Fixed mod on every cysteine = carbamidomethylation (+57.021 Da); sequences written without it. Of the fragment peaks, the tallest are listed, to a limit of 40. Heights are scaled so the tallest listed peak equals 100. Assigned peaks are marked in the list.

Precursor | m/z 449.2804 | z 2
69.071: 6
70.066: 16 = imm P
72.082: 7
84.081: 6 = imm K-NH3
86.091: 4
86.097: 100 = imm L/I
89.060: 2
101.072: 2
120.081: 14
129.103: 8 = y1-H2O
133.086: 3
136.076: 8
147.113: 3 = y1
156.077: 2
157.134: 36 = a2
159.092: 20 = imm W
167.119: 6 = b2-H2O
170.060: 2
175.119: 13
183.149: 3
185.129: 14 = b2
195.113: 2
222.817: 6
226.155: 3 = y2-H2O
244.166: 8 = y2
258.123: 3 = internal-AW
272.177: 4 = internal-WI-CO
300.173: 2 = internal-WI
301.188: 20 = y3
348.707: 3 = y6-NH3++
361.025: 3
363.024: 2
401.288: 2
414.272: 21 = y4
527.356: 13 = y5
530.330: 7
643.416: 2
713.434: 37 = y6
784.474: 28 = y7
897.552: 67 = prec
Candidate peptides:
- IAWILGPK [secure]
Modifications: none
Theoretical neutral mass: 896.5484 Da
Backbone bonds with an ion: 7 of 7
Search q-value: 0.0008
Residues the ladder does not order: none

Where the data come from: The biological source of the sample is Verticillium dahliae JR2. Sample conditions: strain: JR2; material: mycelium; medium: simulated xylem medium; time: 2 days; extract: GFP pull-down eluate. enzyme=trypsin. Data were collected on Q Exactive HF. The software merged each recognised isotope cluster into one peak at charge 1.